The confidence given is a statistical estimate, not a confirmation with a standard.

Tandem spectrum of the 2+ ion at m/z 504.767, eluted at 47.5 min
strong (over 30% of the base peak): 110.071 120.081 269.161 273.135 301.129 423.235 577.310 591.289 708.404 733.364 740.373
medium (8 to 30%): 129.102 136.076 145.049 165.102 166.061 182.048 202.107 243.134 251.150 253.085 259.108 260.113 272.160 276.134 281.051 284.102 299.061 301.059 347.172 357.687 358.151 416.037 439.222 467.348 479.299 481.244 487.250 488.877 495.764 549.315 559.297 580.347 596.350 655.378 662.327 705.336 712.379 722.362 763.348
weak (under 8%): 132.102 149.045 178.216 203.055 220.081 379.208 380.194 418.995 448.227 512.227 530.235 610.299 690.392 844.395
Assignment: YHGATPLHL 99%
PTMs: none
Elemental formula: C47H69N13O12
Bond coverage: 7 of 8
Observed mass: 1007.519 Da
Assigned peaks: y1 +L = 132.102, y2 +H = 269.161, y4 +PL = 479.299, y5 +T = 580.347, y7 +GA = 708.404, y8(2+) +H = 423.235, b2 +YH = 301.129, b3 +G = 358.151, b5 +AT = 530.235, b7 +PL = 740.373, b8(2+) +H = 439.222, y2-H2O = 251.150, y7-H2O = 690.392, b5-H2O = 512.227, b7-H2O = 722.362, a2 = 273.135, a7 = 712.379, prec-H2O(2+) = 495.764, imm(H) = 110.071, imm(Y) = 136.076

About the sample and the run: The sample originates from Homo sapiens. Recorded for this sample: extract: HLA-I bound peptides (immunoprecipitation). Enzyme field: none; sample not digested. Spectra from Orbitrap Fusion Lumos, fragmentation method HCD.